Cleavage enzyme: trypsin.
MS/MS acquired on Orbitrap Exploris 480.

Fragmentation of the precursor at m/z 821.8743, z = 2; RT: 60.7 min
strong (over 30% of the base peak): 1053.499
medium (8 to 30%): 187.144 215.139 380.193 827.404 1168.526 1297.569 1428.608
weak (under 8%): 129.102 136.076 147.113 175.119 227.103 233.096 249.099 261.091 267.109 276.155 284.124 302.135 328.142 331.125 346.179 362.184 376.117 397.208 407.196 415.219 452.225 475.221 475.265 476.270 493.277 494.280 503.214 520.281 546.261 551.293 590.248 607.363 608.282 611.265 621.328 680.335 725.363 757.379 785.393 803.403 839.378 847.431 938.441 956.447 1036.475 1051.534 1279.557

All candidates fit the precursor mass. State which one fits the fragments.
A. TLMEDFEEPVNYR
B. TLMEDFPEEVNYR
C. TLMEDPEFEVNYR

Final answer: C, TLMEDPEFEVNYR. Series b and y, matched ions: 11 for A, 12 for B and 14 for C.

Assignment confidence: confident, 99%
Marked peaks: 175.119: y1+ | 452.225: y3+ | 551.293: y4+ | 680.335: y5+ | 827.404: y6+ | 956.447: y7+ | 1053.499: y8+ | 1168.526: y9+ | 1297.569: y10+ | 1428.608: y11+ | 215.139: b2+ | 346.179: b3+ | 475.221: b4+ | 590.248: b5+ | 938.441: y7-H2O+ | 1036.475: y8-NH3+ | 1279.557: y10-H2O+ | 187.144: a2+ | 227.103: internal PE | 233.096: internal ME-CO | 261.091: internal ME | 376.117: internal MED | 503.214: internal PEFE | 136.076: immonium Y